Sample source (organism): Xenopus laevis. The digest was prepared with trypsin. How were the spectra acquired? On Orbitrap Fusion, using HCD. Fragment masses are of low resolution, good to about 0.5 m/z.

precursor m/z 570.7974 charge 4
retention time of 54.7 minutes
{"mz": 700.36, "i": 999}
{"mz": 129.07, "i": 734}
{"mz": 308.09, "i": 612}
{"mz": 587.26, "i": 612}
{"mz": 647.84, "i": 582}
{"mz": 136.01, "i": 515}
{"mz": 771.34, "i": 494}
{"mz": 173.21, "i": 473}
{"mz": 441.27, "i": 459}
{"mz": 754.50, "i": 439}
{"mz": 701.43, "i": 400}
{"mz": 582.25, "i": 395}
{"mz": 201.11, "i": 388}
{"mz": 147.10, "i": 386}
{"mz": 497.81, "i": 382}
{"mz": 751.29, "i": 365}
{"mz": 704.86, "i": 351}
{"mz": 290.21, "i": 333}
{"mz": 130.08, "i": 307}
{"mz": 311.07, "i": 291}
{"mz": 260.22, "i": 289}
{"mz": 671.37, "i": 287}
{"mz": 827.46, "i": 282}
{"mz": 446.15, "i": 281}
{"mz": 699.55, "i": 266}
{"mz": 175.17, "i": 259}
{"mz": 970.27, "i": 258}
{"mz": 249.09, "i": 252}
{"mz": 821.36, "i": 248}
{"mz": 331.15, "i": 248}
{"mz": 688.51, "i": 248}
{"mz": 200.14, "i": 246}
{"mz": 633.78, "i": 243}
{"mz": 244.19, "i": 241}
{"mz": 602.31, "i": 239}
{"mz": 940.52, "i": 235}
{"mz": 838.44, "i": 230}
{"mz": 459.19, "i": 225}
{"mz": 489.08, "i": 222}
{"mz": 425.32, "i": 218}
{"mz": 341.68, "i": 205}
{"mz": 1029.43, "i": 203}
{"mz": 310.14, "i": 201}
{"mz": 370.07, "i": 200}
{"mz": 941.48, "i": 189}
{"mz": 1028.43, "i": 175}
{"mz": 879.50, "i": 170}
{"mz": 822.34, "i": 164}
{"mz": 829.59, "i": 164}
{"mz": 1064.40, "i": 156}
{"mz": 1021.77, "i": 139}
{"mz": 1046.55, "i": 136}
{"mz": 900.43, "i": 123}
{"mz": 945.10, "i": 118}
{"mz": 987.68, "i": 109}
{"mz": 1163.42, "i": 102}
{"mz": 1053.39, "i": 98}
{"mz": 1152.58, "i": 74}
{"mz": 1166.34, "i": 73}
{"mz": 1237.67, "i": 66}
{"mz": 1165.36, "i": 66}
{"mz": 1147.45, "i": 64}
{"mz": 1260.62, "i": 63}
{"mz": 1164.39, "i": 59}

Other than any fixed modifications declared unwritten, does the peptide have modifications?
No modification to report.

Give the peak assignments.
y(1) +K	147.10
y(2) +I	260.22
y(3) +A	331.15
y(4) +Q	459.19
y(5) +Q	587.26
y(6) +I	700.36
y(7) +A	771.34
b(3) +GLH	308.09
b(8)	821.36
b(10) +KD	1064.40
b(11) +V	1163.42
b(11)++	582.25
b(12)++ +M	647.84
b(13)++ +N	704.86
y(1)-H2O	129.07
y(4)-H2O	441.27
b(16)-H2O++	838.44
y(6) 13C	701.43
b(8) 13C	822.34
b(11) 13C	1164.39

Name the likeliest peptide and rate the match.
- GLHPDSVDKDVMNTAIQQAIK [0.99]

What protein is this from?
Cytoplasmic 60S subunit biogenesis factor ZNF622 (znf622.L, A0A8J1KV82), residues 120 to 140; number of other genes with the same peptide: 1.